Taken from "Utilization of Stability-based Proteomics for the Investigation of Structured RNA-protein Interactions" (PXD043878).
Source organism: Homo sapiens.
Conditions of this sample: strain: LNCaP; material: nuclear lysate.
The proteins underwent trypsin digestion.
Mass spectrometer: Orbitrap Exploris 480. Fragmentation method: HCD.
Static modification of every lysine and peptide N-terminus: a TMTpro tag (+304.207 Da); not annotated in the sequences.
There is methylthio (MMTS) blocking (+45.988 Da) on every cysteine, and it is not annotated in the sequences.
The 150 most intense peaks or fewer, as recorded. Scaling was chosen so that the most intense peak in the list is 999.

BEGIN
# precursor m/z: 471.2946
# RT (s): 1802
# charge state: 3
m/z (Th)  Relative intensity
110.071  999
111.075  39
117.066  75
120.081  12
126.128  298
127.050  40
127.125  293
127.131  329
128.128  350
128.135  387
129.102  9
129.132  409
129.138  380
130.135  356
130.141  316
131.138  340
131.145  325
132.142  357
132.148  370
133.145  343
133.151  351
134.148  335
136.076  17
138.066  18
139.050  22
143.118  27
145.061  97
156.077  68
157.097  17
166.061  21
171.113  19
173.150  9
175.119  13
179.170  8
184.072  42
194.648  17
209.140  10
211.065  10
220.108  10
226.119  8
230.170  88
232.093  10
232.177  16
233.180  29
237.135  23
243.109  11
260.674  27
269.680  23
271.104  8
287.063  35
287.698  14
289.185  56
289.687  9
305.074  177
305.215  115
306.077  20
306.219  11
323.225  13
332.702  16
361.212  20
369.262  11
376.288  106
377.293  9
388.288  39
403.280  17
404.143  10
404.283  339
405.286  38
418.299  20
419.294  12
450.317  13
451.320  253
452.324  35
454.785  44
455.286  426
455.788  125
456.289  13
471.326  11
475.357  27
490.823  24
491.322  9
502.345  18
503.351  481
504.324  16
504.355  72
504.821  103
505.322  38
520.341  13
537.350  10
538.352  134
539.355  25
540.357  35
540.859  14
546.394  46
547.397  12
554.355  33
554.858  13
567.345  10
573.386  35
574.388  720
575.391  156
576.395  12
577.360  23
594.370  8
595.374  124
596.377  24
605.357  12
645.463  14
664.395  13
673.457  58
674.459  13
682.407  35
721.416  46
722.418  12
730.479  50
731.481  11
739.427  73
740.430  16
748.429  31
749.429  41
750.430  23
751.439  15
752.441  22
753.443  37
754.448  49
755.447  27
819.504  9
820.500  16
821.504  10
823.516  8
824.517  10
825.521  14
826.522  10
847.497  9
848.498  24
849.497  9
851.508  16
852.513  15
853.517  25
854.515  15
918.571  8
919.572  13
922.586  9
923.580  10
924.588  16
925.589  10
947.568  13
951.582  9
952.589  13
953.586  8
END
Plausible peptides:
1) VVAVGSGSK 99%
Modified residues: only the fixed ones | Formula: C50[13C]14H112N12[15N]4O18 | Monoisotopic mass: 1410.8692 Da | Mass error: -5.1 ppm | Backbone bonds with an ion: 8 of 8 | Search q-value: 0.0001 | Source protein: 10 kDa heat shock protein, mitochondrial (HSPE1, P61604) | Residues: 46-54 | Order not fixed by the main ion series: none
Marked peaks: 574.388 [b3], 503.351 [b2], 129.132 [reporter ion], 128.135 [reporter ion], 129.138 [reporter ion], 132.148 [reporter ion], 132.142 [reporter ion], 130.135 [reporter ion], 133.151 [reporter ion], 128.128 [reporter ion], 133.145 [reporter ion], 131.138 [reporter ion], 404.283 [b1], 134.148 [reporter ion], 127.131 [reporter ion], 131.145 [reporter ion], 130.141 [reporter ion], 126.128 [reporter ion], 127.125 [reporter ion], 451.320 [y1], 575.391 [b3 M+1], 538.352 [y2], 595.374 [y3], 305.215 [intact tag], 376.288 [a1], 145.061 [int GS], 117.066 [int GS-CO], 739.427 [y5], 504.355 [b2 M+1], 673.457 [b4], 289.185 [y3-H2O 2+], 730.479 [b5], 546.394 [a3], 721.416 [y5-H2O], 127.050 [int GS-H2O], 405.286 [b1 M+1], 452.324 [y1 M+1], 682.407 [y4], 475.357 [a2], 143.118 [int VA-CO], 260.674 [y2-H2O 2+], 539.355 [y2 M+1], 596.377 [y3 M+1], 577.360 [y3-H2O], 269.680 [y2 2+], 361.212 [y5-H2O 2+], 171.113 [int VA], 157.097 [int VG], 332.702 [y4-H2O 2+], 740.430 [y5 M+1], 645.463 [a4], 674.459 [b4 M+1], 520.341 [y2-H2O], 664.395 [y4-H2O], 722.418 [y5-H2O M+1], 547.397 [a3 M+1], 576.395 [b3 M+2], 731.481 [b5 M+1], 306.219 [intact tag M+1], 232.093 [int SGS], 377.293 [a1 M+1], 129.102 [int VG-CO], 289.687 [y3-H2O 2+ M+1]